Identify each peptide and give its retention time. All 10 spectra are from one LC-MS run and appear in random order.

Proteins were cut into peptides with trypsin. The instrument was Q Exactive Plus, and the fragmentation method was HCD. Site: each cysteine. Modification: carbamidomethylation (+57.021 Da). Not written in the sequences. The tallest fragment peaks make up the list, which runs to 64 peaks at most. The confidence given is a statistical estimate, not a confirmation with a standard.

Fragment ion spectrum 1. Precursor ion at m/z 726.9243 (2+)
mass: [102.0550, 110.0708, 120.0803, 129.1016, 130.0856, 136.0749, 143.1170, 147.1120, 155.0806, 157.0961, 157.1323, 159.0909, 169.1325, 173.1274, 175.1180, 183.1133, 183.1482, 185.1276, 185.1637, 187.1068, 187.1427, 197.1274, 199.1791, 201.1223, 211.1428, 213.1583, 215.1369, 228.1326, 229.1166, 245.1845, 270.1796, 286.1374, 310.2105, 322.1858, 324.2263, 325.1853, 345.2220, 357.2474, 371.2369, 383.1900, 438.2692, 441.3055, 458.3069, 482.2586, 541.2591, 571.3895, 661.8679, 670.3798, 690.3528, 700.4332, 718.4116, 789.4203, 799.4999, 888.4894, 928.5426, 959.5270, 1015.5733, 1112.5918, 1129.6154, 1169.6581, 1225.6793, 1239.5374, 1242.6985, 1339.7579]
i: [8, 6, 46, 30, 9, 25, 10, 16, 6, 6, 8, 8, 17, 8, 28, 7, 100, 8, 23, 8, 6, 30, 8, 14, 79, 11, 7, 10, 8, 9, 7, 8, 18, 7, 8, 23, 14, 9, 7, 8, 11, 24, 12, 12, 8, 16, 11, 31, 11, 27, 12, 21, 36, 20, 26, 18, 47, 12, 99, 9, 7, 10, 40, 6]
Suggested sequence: LPINSEVEILGIR [0.99]
Matched peaks: 102.0550: immonium E, 175.1180: y1, 183.1482: a2, 201.1223: int. EV-CO, 211.1428: b2, 228.1326: int. IN, 229.1166: int. EV, 324.2263: b3, 325.1853: int. PIN, 345.2220: y3, 438.2692: b4, 458.3069: y4, 541.2591: int. PINSE, 571.3895: y5, 661.8679: y12-NH3++, 670.3798: y12++, 700.4332: y6, 718.4116: precursor-NH3++, 799.4999: y7, 928.5426: y8, 1015.5733: y9, 1112.5918: y10-NH3, 1129.6154: y10, 1225.6793: y11-NH3, 1242.6985: y11, 1339.7579: y12
Eluted at 108.2 min

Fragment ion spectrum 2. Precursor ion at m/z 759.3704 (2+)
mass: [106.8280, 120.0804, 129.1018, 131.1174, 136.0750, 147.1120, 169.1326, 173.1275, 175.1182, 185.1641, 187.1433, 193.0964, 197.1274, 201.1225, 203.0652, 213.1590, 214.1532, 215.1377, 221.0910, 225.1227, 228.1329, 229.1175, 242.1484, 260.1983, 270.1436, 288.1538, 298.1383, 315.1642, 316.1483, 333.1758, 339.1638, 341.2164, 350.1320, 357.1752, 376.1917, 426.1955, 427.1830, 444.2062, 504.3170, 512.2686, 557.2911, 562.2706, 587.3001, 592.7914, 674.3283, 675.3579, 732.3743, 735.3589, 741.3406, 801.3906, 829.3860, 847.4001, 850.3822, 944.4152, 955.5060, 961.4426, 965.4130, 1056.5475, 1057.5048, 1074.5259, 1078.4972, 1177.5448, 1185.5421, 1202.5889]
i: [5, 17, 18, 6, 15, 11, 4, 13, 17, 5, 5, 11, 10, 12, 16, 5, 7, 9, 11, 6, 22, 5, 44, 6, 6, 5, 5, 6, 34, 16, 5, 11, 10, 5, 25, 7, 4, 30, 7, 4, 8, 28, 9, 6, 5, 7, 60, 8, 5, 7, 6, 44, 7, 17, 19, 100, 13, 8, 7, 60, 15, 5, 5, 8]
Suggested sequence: SDLQINDGIWGGSR [0.99]
Matched peaks: 175.1182: y1, 201.1225: int. DL-CO, 203.0652: b2, 214.1532: int. LQ-CO, 228.1329: int. IN, 229.1175: int. DL, 242.1484: int. LQ, 288.1538: a3, 298.1383: b3-H2O, 316.1483: b3, 357.1752: int. DLQ, 376.1917: y4, 426.1955: b4-H2O, 427.1830: b4-NH3, 444.2062: b4, 557.2911: b5, 562.2706: y5, 592.7914: y11-H2O++, 675.3579: y6, 732.3743: y7, 829.3860: y8-H2O, 847.4001: y8, 944.4152: y9-NH3, 961.4426: y9, 1057.5048: y10-NH3, 1074.5259: y10, 1202.5889: y11
Eluted at 87.4 min

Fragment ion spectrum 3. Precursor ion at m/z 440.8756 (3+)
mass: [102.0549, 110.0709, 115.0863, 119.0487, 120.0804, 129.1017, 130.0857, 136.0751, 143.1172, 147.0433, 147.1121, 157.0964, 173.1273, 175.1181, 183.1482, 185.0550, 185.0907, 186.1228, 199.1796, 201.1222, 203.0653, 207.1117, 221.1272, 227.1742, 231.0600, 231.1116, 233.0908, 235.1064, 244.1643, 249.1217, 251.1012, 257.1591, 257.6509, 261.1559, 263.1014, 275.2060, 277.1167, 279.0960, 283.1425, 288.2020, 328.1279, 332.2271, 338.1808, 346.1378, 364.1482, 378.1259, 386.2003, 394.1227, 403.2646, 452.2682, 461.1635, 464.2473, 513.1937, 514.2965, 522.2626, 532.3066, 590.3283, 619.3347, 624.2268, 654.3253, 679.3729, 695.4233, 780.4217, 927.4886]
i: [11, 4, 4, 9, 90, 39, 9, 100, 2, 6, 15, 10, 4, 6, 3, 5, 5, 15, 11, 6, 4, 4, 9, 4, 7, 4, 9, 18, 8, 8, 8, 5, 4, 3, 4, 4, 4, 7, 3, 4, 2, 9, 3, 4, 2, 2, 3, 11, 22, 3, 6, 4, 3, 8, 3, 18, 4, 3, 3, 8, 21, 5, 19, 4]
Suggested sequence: YDDFTFEAGKK [0.99]
Matched peaks: 102.0549: immonium E, 120.0804: immonium F, 129.1017: y1-H2O, 130.0857: y1-NH3, 136.0751: immonium Y, 147.1121: y1, 186.1228: int. GK, 203.0653: int. DD-CO, 221.1272: int. FT-CO, 231.0600: int. DD, 231.1116: int. FT-H2O, 235.1064: int. DF-CO, 249.1217: int. FT, 251.1012: a2, 257.1591: int. AGK, 257.6509: y5-H2O++, 263.1014: int. DF, 275.2060: y2, 277.1167: int. FE, 279.0960: b2, 332.2271: y3, 346.1378: int. DFT-H2O, 364.1482: int. DFT, 378.1259: int. DDF, 386.2003: int. EAGK, 394.1227: b3, 403.2646: y4, 464.2473: y8++, 514.2965: y5-H2O, 532.3066: y5, 624.2268: b5-H2O, 679.3729: y6, 780.4217: y7, 927.4886: y8
Eluted at 52.4 min

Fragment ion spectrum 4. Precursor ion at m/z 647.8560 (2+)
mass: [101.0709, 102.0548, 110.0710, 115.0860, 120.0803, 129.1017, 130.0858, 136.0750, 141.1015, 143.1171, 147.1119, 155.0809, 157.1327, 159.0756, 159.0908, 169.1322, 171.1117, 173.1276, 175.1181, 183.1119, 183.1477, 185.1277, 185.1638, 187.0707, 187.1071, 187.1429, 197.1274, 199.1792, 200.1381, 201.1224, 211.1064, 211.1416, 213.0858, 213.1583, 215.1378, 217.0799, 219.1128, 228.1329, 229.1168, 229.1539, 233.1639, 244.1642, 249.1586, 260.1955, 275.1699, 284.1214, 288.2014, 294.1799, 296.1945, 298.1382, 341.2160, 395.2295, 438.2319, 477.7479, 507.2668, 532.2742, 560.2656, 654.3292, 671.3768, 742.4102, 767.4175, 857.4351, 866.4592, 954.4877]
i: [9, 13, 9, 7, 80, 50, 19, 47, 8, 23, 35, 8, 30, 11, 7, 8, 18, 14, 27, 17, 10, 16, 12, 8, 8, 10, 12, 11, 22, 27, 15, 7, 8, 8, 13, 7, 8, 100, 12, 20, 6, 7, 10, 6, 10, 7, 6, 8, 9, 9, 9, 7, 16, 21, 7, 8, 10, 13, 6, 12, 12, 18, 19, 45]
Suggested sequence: LNLPDAYITFK [0.99]
Matched peaks: 120.0803: immonium F, 129.1017: y1-H2O, 130.0858: y1-NH3, 136.0750: immonium Y, 147.1119: y1, 159.0756: int. DA-CO, 183.1477: int. LP-CO, 187.0707: int. DA, 187.1429: int. IT-CO, 197.1274: int. IT-H2O, 200.1381: a2, 211.1064: b2-NH3, 211.1416: int. LP, 213.0858: int. PD, 215.1378: int. IT, 228.1329: b2, 284.1214: int. PDA, 294.1799: y2, 341.2160: b3, 395.2295: y3, 477.7479: y8++, 560.2656: int. PDAYI, 671.3768: y5, 742.4102: y6, 857.4351: y7, 954.4877: y8
Eluted at 101.1 min

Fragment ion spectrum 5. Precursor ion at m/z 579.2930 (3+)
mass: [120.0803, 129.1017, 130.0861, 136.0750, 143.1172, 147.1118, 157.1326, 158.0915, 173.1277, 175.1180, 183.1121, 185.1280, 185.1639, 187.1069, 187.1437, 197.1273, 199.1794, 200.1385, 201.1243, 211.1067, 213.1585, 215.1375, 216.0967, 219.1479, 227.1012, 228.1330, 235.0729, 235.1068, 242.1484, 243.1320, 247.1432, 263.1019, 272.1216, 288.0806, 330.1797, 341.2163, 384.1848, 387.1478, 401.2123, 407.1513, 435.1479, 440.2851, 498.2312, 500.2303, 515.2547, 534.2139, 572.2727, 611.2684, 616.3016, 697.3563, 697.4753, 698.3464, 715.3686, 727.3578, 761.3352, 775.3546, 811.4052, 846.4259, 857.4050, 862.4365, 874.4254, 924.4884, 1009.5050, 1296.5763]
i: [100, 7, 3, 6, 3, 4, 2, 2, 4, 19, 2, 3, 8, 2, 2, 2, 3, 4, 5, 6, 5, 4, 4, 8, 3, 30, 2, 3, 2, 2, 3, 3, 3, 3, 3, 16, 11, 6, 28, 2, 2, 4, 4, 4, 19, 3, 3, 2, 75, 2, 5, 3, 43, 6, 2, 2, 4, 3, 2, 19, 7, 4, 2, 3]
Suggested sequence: VQIVGDDFFVTNPER [0.99]
Matched peaks: 120.0803: immonium F, 158.0915: y1-NH3, 173.1277: int. VT-CO, 175.1180: y1, 183.1121: int. VT-H2O, 185.1639: int. IV-CO, 200.1385: a2, 201.1243: int. VT, 211.1067: b2-NH3, 213.1585: int. IV, 216.0967: int. TN, 219.1479: int. FV-CO, 227.1012: int. PE, 228.1330: b2, 235.1068: int. DF-CO, 242.1484: int. QI, 247.1432: int. FV, 263.1019: int. DF, 272.1216: int. VGD, 288.0806: int. GDD, 341.2163: b3, 384.1848: y3-NH3, 387.1478: int. VGDD, 401.2123: y3, 435.1479: int. GDDF, 440.2851: b4, 498.2312: y4-NH3, 515.2547: y4, 616.3016: y5, 697.3563: y6-H2O, 698.3464: y6-NH3, 715.3686: y6, 727.3578: b7, 846.4259: a8, 857.4050: b8-NH3, 862.4365: y7, 874.4254: b8, 1009.5050: y8, 1296.5763: y11
Eluted at 101.9 min

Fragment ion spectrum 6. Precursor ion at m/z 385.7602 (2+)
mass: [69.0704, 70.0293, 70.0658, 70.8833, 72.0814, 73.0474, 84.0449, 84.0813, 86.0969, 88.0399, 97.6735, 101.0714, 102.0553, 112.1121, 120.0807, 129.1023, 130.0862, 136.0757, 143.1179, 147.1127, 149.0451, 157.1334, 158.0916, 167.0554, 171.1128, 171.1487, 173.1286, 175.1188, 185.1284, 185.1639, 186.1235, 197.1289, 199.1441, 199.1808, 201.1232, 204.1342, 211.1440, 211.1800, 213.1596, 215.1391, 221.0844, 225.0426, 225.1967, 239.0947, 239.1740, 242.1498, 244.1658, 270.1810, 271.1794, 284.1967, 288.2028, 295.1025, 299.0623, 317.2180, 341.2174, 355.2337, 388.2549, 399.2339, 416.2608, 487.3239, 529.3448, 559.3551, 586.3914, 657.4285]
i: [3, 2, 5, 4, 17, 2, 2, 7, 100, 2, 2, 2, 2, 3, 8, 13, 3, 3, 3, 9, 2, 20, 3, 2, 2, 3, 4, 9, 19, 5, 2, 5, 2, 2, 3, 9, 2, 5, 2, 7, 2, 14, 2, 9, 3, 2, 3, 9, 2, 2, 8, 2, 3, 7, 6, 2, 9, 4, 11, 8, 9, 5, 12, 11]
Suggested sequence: IAVVALGK [0.99]
Matched peaks: 72.0814: immonium V, 84.0813: immonium K-NH3, 86.0969: immonium L/I, 129.1023: y1-H2O, 130.0862: y1-NH3, 143.1179: int. AV-CO, 147.1127: y1, 157.1334: a2, 171.1128: int. AV, 171.1487: int. VV-CO, 185.1284: b2, 186.1235: y2-H2O, 199.1441: int. VV, 204.1342: y2, 242.1498: int. ALG, 244.1658: y5++, 270.1810: int. AVV, 284.1967: b3, 317.2180: y3, 341.2174: int. AVVA, 388.2549: y4, 487.3239: y5, 586.3914: y6, 657.4285: y7
Eluted at 58.2 min

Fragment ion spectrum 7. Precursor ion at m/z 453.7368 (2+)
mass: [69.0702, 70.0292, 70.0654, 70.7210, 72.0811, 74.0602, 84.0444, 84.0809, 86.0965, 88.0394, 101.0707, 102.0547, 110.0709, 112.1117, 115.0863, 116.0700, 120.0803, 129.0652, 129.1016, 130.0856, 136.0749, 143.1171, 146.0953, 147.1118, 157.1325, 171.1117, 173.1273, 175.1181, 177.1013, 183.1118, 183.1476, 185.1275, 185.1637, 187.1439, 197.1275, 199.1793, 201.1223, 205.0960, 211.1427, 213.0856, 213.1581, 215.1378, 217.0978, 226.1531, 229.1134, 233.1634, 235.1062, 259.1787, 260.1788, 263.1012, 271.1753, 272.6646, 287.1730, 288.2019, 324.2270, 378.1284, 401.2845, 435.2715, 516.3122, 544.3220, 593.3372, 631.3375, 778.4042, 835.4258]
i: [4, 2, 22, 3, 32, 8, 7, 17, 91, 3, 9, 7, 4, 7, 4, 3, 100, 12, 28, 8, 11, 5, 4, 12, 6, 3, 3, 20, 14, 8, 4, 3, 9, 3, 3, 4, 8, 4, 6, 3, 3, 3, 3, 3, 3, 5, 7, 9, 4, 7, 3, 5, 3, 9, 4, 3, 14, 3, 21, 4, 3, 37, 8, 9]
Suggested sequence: AGFDDLIR [0.99]
Matched peaks: 86.0965: immonium L/I, 88.0394: immonium D, 101.0707: a2, 120.0803: immonium F, 129.0652: b2, 175.1181: y1, 177.1013: int. GF-CO, 205.0960: int. GF, 235.1062: int. FD-CO, 263.1012: int. FD, 271.1753: y2-NH3, 288.2019: y2, 378.1284: int. FDD, 401.2845: y3, 516.3122: y4, 631.3375: y5, 778.4042: y6, 835.4258: y7
Eluted at 79.5 min

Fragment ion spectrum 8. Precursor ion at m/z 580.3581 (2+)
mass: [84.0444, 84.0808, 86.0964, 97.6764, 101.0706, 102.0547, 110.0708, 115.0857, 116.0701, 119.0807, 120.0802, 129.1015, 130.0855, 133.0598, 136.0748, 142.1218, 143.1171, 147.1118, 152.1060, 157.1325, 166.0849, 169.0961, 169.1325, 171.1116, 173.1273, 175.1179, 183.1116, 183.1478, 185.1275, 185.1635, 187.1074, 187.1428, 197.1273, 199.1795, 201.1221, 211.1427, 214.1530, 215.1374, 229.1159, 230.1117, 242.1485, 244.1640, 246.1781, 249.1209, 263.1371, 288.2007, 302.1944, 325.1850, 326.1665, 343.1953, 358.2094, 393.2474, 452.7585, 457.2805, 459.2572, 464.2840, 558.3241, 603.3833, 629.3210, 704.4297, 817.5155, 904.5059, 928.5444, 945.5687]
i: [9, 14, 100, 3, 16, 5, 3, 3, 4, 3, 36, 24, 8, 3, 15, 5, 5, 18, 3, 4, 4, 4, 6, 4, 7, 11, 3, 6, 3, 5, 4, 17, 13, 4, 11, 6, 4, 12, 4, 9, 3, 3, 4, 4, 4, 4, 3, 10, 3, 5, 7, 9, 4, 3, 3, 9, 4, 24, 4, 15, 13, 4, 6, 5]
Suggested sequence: LTQLTPIFVK [0.99]
Matched peaks: 84.0444: immonium Q-NH3, 84.0808: immonium K-NH3, 86.0964: immonium L/I, 101.0706: immonium Q, 120.0802: immonium F, 129.1015: y1-H2O, 130.0855: y1-NH3, 147.1118: y1, 183.1478: int. PI-CO, 187.1428: a2, 197.1273: b2-H2O, 211.1427: int. PI, 214.1530: int. QL-CO, 215.1374: b2, 230.1117: int. TQ, 242.1485: int. QL, 246.1781: y2, 302.1944: y5++, 325.1850: b3-H2O, 326.1665: b3-NH3, 343.1953: b3, 358.2094: int. PIF, 393.2474: y3, 457.2805: int. PIFV, 459.2572: int. TPIF, 464.2840: y8-H2O++, 603.3833: y5, 704.4297: y6, 817.5155: y7, 928.5444: y8-NH3, 945.5687: y8
Eluted at 95.4 min

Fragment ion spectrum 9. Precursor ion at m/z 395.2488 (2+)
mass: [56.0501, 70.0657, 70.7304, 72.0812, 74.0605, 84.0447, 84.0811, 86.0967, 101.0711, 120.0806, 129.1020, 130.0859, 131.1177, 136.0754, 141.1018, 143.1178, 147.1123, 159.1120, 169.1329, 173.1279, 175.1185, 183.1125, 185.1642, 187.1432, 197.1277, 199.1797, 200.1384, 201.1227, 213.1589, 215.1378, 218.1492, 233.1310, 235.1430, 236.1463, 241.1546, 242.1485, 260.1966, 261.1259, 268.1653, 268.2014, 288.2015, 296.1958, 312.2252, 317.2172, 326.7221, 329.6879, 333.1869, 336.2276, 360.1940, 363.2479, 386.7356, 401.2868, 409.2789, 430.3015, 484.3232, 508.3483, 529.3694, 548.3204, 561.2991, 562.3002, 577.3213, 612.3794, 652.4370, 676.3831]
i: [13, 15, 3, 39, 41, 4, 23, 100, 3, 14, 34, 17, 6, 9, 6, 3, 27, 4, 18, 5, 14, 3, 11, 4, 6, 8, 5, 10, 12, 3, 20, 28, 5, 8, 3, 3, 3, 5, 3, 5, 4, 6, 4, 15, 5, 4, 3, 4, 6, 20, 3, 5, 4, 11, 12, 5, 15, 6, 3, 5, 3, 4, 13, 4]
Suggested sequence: M[Oxidation]IVIVAK [0.99]
Matched peaks: 72.0812: immonium V, 84.0811: immonium K-NH3, 86.0967: immonium L/I, 129.1020: y1-H2O, 130.0859: y1-NH3, 147.1123: y1, 185.1642: int. IV-CO, 197.1277: b2-CH4SO, 200.1384: y2-H2O, 201.1227: y2-NH3, 213.1589: int. IV, 218.1492: y2, 233.1310: a2, 261.1259: b2, 296.1958: b3-CH4SO, 312.2252: int. VIV, 317.2172: y3, 360.1940: b3, 363.2479: precursor-CH4SO++, 386.7356: precursor-NH3++, 409.2789: b4-CH4SO, 430.3015: y4, 508.3483: b5-CH4SO, 529.3694: y5
Eluted at 43.7 min

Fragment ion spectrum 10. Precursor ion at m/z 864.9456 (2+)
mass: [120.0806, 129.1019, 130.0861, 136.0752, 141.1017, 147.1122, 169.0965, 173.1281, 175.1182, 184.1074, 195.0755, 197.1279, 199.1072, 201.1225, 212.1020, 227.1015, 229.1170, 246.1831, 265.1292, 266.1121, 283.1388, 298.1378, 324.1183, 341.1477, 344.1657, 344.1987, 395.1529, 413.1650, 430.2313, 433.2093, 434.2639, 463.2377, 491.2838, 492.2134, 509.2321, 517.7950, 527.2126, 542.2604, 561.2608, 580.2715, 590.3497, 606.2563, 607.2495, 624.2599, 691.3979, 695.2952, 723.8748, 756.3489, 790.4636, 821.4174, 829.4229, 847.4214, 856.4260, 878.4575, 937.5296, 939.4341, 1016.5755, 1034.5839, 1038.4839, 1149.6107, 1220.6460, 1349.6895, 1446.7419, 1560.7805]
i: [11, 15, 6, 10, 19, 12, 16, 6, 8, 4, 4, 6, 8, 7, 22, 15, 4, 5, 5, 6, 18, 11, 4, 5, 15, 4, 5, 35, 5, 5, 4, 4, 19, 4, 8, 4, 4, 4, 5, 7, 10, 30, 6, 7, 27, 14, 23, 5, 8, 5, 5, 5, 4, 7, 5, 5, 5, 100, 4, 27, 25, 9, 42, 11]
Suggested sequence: APNPEADPFVTVGSTVK [0.99]
Matched peaks: 120.0806: immonium F, 129.1019: y1-H2O, 130.0861: y1-NH3, 141.1017: a2, 147.1122: y1, 169.0965: b2, 173.1281: int. VT-CO, 184.1074: int. PN-CO, 199.1072: int. PE-CO, 201.1225: int. VT, 212.1020: int. PN, 227.1015: int. PE, 246.1831: y2, 265.1292: b3-H2O, 266.1121: b3-NH3, 283.1388: b3, 298.1378: int. PEA, 413.1650: int. PEAD, 434.2639: y4, 491.2838: y5, 509.2321: b5, 517.7950: y10++, 580.2715: b6, 590.3497: y6, 624.2599: int. PNPEAD, 691.3979: y7, 695.2952: b7, 723.8748: y14++, 790.4636: y8, 829.4229: y16++, 856.4260: precursor-NH3++, 937.5296: y9, 1016.5755: y10-H2O, 1034.5839: y10, 1038.4839: b10, 1149.6107: y11, 1220.6460: y12, 1349.6895: y13, 1446.7419: y14, 1560.7805: y15
Eluted at 88.5 min